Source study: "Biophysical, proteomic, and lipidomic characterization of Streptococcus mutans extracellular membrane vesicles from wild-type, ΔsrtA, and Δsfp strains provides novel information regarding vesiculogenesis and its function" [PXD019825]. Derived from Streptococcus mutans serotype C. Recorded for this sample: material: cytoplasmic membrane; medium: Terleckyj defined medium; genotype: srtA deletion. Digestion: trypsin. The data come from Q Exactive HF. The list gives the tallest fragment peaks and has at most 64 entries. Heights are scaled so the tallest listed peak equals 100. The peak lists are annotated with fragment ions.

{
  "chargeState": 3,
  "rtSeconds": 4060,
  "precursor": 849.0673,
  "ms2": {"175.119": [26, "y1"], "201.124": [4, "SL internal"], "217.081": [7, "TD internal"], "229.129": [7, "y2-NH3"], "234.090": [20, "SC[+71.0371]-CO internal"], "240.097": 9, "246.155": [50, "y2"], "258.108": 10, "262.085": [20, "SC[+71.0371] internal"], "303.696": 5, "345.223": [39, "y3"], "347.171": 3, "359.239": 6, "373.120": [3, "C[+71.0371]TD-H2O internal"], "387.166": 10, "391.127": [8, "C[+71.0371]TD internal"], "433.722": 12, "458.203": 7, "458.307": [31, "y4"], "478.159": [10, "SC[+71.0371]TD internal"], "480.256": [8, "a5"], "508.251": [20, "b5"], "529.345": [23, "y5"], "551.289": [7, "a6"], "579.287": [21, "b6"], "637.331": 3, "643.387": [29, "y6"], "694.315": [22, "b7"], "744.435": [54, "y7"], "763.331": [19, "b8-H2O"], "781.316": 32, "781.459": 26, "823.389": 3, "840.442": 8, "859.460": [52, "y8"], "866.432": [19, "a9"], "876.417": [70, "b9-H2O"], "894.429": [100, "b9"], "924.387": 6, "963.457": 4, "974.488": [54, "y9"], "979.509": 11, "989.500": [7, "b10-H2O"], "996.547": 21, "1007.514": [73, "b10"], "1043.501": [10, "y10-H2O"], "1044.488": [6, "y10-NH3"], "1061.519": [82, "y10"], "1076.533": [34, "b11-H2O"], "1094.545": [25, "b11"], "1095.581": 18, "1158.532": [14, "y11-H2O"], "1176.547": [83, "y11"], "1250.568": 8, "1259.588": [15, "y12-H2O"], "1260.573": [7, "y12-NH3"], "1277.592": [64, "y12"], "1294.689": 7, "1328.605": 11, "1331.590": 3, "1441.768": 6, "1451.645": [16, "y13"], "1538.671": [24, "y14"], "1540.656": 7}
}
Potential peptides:
1. AGIEHADSLISC[+71.0371]TDSDDTNALVAR: 0.90
Formula: C103H169N31O42S
Theoretical neutral mass: 2544.1762 Da
Mass error: +1.5 ppm
Explained intensity: 83%
Organism: Streptococcus mutans
Residues whose order the peaks leave open: A1-H5, S8-L9